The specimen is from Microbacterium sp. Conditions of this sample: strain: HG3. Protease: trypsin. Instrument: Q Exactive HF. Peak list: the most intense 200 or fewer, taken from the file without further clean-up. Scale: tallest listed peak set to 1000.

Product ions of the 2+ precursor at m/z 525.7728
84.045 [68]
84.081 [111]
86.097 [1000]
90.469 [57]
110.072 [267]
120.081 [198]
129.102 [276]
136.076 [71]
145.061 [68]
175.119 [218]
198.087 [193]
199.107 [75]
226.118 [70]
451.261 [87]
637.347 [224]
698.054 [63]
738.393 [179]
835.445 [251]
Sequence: GSAPTWLYR
Confidence in the match: firm
Mods: none
Molecular formula: C49H71N13O13
Theoretical neutral mass: 1049.5294 Da
Mass error: +1.5 ppm
Share of listed intensity explained: 68%
Cleavages seen: 6 of 8
Precursor neutral mass: 1049.531 Da
Fragment assignments: 175.119 is y1 +R, 451.261 is y3 +LY, 637.347 is y4 +W, 738.393 is y5 +T, 835.445 is y6 +P, 145.061 is b2 +GS, 198.087 is b3-H2O, 199.107 is internal-PT, 86.097 is imm L/I, 136.076 is imm Y